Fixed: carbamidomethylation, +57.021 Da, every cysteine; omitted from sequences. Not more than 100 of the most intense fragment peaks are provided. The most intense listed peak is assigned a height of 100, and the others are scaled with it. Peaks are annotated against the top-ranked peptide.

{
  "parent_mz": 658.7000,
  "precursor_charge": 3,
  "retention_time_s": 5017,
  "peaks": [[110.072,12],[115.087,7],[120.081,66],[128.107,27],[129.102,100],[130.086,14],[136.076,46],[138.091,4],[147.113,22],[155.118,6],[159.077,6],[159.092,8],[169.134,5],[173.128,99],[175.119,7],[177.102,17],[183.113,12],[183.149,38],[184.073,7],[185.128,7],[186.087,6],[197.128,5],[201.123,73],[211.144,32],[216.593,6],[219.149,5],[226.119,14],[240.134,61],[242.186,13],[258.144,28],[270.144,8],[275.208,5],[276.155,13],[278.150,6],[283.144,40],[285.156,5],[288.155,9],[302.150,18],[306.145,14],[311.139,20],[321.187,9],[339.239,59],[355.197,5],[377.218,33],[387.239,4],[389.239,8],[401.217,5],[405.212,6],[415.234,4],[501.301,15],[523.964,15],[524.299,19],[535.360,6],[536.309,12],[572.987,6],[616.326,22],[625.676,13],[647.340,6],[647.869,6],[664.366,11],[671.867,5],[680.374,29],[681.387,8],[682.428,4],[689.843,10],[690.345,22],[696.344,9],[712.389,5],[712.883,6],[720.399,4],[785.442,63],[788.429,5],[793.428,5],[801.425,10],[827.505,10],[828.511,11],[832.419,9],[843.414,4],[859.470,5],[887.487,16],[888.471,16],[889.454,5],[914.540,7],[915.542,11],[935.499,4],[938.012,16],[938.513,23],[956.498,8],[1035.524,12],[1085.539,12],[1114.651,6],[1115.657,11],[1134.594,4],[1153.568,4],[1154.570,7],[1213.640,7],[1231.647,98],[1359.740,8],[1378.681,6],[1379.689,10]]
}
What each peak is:
y1+ +K 147.113
y2+ +E 276.155
y3+ +L 389.239
y4+ +F 536.309
y5+ +Q 664.366
y6+ +H 801.425
y6++ 401.217
y8+ +FS 1035.524
y9+ +V 1134.594
y10+ +P 1231.647
y10++ 616.326
y11+ +K 1359.740
y11++ 680.374
y13++ +PL 785.442
y14+++ +F 572.987
y15++ +G 887.487
y16++ +T 938.012
y16+++ 625.676
b2+ +VT 201.123
b3+ +G 258.144
b4+ +F 405.212
b14++ 793.428
y1-H2O+ 129.102
y1-NH3+ 130.086
y5-NH3+ 647.340
y10-H2O+ 1213.640
y11-NH3++ 671.867
b2-H2O+ 183.113
b3-H2O+ 240.134
a2+ 173.128
a4+ 377.218
internal TG 159.077
internal PV-CO 169.134
internal PL-CO 183.149
internal PV 197.128
internal PL 211.144
internal LK 242.186
internal GFP 302.150
internal TGF 306.145
internal PLK 339.239
internal GFPL 415.234
internal PLKPV 535.360
internal PLKPVF 682.428
internal PVFSHQ 696.344
imm. H 110.072
imm. F 120.081
y16++ iso1 938.513
What it could be:
1) VTGFPLKPVFSHQFLEK: confident, 99%
PTMs: none; Calculated mass: 1973.0775 Da; Mass error: +0.4 ppm; Bonds covered: 14 of 16; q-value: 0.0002; From protein: Vacuolar transporter chaperone complex subunit 4 (A0A0F7SEC0); Precursor neutral mass: 1973.078 Da; Order not fixed by the main ion series: P5-L6, F10-S11

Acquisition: This one is from Phaffia rhodozyma. Sample conditions: strain: CBS 6938; genotype: wild type; material: cells; time: 12 h culture; extract: K-ε-GG ubiquitin remnant peptide enrichment. Enzymatic digestion was performed using trypsin. MS/MS on Q Exactive HF-X, fragmentation by HCD.